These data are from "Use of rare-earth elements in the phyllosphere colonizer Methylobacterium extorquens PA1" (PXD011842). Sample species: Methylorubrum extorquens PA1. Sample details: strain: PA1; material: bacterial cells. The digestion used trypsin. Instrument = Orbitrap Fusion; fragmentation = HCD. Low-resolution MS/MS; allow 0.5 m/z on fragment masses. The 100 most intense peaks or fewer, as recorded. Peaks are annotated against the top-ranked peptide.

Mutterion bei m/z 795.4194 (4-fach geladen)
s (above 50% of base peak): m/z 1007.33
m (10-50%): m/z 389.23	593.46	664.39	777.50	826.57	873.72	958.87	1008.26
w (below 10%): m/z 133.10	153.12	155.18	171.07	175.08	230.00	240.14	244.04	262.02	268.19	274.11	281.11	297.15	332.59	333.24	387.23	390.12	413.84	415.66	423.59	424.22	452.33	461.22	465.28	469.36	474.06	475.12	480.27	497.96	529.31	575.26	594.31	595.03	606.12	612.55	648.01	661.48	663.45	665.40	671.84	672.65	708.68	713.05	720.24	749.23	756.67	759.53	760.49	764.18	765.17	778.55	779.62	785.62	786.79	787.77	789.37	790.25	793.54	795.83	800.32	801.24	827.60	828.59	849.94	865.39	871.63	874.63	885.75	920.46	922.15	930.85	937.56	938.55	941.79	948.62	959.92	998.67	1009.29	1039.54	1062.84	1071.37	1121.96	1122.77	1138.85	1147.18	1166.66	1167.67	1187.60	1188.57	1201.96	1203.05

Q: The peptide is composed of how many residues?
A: It has 28 residues.

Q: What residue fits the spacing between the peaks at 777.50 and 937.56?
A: The interval measures 160.06 and matches cysteine (C) with carbamidomethylation, residue mass 160.03.

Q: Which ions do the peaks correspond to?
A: 826.57 y8; 800.32 y14^2; 873.72 y15^2 +F; 958.87 y17^2 +GI; 1007.33 y18^2 +P; 480.27 b4; 593.46 b5 +L; 664.39 b6 +A; 332.59 b6^2; 777.50 b7 +L; 389.23 b7^2; 937.56 b8 +C(cam); 1166.66 b10 +TQ; 760.49 b7-NH3; 920.46 b8-NH3; 665.40 b6 iso1; 778.55 b7 iso1; 827.60 y8 iso1; 938.55 b8 iso1; 1167.67 b10 iso1

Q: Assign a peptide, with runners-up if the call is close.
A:
* HIDNLALC(cam)TQPGIFSWDRLDPGSALLLR (0.99)

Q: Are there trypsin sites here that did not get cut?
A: 1, on the C-terminal side of R18.